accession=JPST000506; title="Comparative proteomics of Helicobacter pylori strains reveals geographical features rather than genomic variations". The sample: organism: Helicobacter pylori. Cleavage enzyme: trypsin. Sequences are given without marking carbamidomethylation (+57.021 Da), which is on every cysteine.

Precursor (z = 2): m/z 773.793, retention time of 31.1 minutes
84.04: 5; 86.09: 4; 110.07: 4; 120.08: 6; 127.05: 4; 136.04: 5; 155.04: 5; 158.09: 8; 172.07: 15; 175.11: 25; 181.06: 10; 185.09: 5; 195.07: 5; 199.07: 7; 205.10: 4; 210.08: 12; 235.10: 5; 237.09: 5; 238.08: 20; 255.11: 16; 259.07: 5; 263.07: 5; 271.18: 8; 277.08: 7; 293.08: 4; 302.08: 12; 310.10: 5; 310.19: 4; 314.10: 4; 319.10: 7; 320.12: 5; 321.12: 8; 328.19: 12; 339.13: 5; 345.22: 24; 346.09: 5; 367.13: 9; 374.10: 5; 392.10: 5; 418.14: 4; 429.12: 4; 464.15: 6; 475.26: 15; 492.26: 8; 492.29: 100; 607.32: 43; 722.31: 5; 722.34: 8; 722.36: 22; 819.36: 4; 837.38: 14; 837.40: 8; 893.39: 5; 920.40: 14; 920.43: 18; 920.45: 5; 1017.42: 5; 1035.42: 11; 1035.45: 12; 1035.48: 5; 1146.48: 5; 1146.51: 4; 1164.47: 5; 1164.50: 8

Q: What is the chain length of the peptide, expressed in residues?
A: 13 residues.

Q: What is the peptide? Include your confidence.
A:
* GNM[+15.9949]EDM[+15.9949]DDDFGLR	very strong, 99%

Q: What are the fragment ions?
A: 84.04 imm E-H2O, 86.09 imm L/I, 120.08 imm F, 155.04 b2-NH3, 158.09 y1-NH3, 172.07 b2, 175.11 y1, 205.10 internal-FG, 255.11 b3-CH4SO, 259.07 internal-M[+15.9949]E-H2O, 263.07 internal-DM[+15.9949], 271.18 y2-NH3, 277.08 internal-M[+15.9949]E, 302.08 b3-NH3, 319.10 b3, 320.12 internal-DFG, 328.19 y3-NH3, 345.22 y3, 346.09 internal-DDD, 374.10 internal-M[+15.9949]ED-H2O, 392.10 internal-M[+15.9949]ED, 475.26 y4-NH3, 492.29 y4, 607.32 y5, 722.34 y6, 819.36 y7-H2O, 837.38 y7, 920.40 y8-CH4SO, 1035.42 y9-CH4SO, 1164.47 y10-CH4SO